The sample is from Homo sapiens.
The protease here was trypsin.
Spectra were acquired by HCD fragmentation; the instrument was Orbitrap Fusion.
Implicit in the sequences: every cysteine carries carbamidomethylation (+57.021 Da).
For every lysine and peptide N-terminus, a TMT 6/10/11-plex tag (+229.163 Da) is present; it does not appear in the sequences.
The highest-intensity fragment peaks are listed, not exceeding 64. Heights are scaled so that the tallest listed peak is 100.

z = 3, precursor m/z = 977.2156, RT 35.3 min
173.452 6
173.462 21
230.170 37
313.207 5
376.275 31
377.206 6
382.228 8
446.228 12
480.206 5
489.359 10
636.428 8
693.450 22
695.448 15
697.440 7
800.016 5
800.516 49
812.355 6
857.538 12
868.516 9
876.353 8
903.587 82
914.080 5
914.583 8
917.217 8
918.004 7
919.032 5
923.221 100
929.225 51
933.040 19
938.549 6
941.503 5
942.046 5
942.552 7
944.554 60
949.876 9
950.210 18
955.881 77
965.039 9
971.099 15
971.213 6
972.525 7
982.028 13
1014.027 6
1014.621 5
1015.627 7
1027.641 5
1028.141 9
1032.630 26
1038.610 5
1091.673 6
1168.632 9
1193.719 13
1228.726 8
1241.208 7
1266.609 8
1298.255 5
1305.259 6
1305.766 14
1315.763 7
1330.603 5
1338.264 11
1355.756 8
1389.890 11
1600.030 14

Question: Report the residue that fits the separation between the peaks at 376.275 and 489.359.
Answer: Here the gap is 113.084, a match for leucine or isoleucine (L/I) with its residue mass of 113.084.

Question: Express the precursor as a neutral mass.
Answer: Computed: 2928.625 Da. Method: (m/z − 1.00728) × 3.

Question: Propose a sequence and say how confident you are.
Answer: M(ox)S(ph)GFQINLNPLKEPLGFIK (confident)

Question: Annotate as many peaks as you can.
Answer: {"376.28": "y1", "489.36": "y2", "636.43": "y3", "693.45": "y4", "903.59": "y6", "1032.63": "y7", "1389.89": "y8", "695.45": "y8++", "1600.03": "y10", "800.52": "y10++", "857.54": "y11++", "914.08": "y12++", "971.10": "y13++", "1027.64": "y14++", "1091.67": "y15++", "1193.72": "y17++", "377.21": "b1", "876.35": "b5", "1330.60": "b9", "1014.03": "b13++", "1014.62": "y7-H2O", "446.23": "b2-H3PO4", "480.21": "b2-CH4SO", "812.36": "b5-CH4SO", "1266.61": "b9-CH4SO", "965.04": "b13-H3PO4++", "944.55": "p-H3PO4+++", "955.88": "p-CH4SO+++", "971.21": "p-H2O+++", "697.44": "int. PLKE", "230.17": "whole tag", "914.58": "y12++ M+1", "1015.63": "y7-H2O M+1", "1028.14": "y14++ M+1"}